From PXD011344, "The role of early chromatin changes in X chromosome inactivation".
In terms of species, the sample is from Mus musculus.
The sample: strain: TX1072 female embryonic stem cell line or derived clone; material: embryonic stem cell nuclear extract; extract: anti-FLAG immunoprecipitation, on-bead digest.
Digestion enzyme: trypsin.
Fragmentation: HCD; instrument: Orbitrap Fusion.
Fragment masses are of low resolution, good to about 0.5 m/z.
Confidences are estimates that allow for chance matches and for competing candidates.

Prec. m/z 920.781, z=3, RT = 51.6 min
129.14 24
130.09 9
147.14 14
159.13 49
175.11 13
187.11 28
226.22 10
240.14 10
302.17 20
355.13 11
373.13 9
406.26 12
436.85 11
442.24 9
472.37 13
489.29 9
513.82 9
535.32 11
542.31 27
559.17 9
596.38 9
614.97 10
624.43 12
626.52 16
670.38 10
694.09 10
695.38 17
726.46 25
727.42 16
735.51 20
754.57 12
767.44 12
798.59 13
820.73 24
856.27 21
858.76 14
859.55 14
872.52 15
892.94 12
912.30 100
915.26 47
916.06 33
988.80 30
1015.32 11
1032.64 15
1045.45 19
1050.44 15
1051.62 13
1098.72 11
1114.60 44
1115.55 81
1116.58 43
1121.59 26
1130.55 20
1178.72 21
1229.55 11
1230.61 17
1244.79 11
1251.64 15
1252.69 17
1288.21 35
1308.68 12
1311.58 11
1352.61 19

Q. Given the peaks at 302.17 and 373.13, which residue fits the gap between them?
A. Subtraction gives 70.96, which matches the residue mass of alanine (A) (71.04).

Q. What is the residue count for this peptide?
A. 26 residues long.

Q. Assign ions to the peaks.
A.
147.14  y_1+ +K
406.26  y_3+ +MQ
535.32  y_4+ +E
735.51  y_6+ +TV
872.52  y_7+ +H
436.85  y_7++
472.37  y_8++ +A
1115.55  y_10+ +GD
614.97  y_11++ +L
856.27  y_16++
988.80  y_18++ +HQ
1130.55  y_21++ +GLL
187.11  b_2+ +SV
302.17  b_3+ +D
373.13  b_4+ +A
559.17  b_6+ +EG
1050.44  b_10+
1121.59  b_11+ +A
129.14  y_1-H2O+
355.13  b_4-H2O+
1032.64  b_10-H2O+
159.13  a_2+
820.73  y_15++ or y_23+++
1116.58  y_10+ M+1

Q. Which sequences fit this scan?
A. SVDAEGLLHQAGPQELGDAHTVEMQK [0.99]

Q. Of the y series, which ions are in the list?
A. y1, y3, y4, y6, y7, y8, y10, y11, y16, y18 and y21.